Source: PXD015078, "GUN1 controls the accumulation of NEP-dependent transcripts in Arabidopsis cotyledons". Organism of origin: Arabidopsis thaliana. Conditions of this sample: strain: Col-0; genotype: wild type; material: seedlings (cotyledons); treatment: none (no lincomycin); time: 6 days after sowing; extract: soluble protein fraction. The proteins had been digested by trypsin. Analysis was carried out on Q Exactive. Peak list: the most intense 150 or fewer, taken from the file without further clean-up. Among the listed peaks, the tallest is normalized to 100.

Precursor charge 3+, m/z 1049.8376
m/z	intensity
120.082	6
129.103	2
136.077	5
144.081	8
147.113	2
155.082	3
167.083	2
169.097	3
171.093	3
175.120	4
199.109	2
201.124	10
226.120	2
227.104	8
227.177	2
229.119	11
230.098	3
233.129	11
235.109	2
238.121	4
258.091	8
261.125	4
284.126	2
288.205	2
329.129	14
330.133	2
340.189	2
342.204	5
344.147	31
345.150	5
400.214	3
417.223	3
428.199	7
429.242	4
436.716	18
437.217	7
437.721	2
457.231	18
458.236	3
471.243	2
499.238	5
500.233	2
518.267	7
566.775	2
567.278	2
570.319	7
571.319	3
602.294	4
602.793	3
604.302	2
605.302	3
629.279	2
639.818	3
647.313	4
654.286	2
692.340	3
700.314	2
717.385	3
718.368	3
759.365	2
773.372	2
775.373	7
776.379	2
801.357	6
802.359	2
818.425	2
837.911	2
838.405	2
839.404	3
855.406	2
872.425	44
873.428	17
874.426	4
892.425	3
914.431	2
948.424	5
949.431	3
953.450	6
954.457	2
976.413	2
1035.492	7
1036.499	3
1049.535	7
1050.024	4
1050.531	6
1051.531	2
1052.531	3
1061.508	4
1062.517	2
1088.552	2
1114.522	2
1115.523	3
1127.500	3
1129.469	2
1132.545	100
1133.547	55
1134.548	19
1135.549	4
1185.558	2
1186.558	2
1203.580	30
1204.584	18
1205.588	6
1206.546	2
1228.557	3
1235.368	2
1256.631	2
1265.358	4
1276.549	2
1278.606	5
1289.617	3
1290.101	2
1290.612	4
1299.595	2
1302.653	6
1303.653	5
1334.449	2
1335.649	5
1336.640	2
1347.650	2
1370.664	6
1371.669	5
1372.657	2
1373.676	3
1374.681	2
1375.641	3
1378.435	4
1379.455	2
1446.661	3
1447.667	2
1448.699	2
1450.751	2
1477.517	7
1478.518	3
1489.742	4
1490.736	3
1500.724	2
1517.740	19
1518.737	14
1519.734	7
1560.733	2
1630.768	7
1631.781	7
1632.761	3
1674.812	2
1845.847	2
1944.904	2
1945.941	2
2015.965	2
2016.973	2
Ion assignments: y1 +R 175.120, y5 417.223, y6 +T 518.267, y7 +E 647.313, y9 +GA 775.373, y10 +P 872.425, y10++ 436.716, y11 +Y 1035.492, y12 +P 1132.545, y12++ 566.775, y13 +A 1203.580, y13++ 602.294, y14 +V 1302.653, y15 +A 1373.676, y17 +PC[Carbamidomethyl] 1630.768, b2 +DL 229.119, b3 +D 344.147, b4 +I 457.231, b5 +L 570.319, b6 +F 717.385, b7 +T 818.425, b11 1256.631, b12 +N 1370.664, b13 +F 1517.740, b13++ 759.365, b16 +PC[Carbamidomethyl]A 1845.847, b17 +V 1944.904, b18 +A 2015.965, y10-NH3 855.406, y10-NH3++ 428.199, y12-H2O 1114.522, y12-NH3 1115.523, y13-H2O 1185.558, y13-NH3 1186.558, b13-NH3 1500.724, b16-H2O++ 914.431, a2 201.124, a13 1489.742, internal-PG 155.082, internal-AP 169.097, internal-PGA 226.120, internal-IL 227.177, internal-PC[Carbamidomethyl]-CO 230.098, internal-PY-CO 233.129, internal-PC[Carbamidomethyl] 258.091, internal-PY 261.125, internal-PC[Carbamidomethyl]A 329.129, internal-LDI 342.204, internal-PC[Carbamidomethyl]AVA 499.238, immonium F 120.082, immonium Y 136.077, internal-PC[Carbamidomethyl]A iso1 330.133, b3 iso1 345.150, y10++ iso1 437.217, y10++ iso2 437.721, b4 iso1 458.236, y12++ iso1 567.278, b5 iso1 571.319, y13++ iso1 602.793, y9 iso1 776.379, y10 iso1 873.428, y10 iso2 874.426, y11 iso1 1036.499, y12 iso1 1133.547, y12 iso2 1134.548, y12 iso3 1135.549, y13 iso1 1204.584, y13 iso2 1205.588, y14 iso1 1303.653, b12 iso1 1371.669, y15 iso1 1374.681, a13 iso1 1490.736, b13 iso1 1518.737, b13 iso2 1519.734, y17 iso1 1631.781, b18 iso1 2016.973
Top hit: DLDILFTAETHNFPC[Carbamidomethyl]AVAPYPGAETGAGGR (near certain)
Modified residues: carbamidomethylation on C15; Elemental formula: C139H207N37O45S; Calculated monoisotopic mass: 3146.4767 Da; Precursor mass error: +4.5 ppm; Precursor neutral mass: 3146.491 Da; Order taken from the database: D1-L2, A8-H11, P14-C15, G22-A23, G26-G29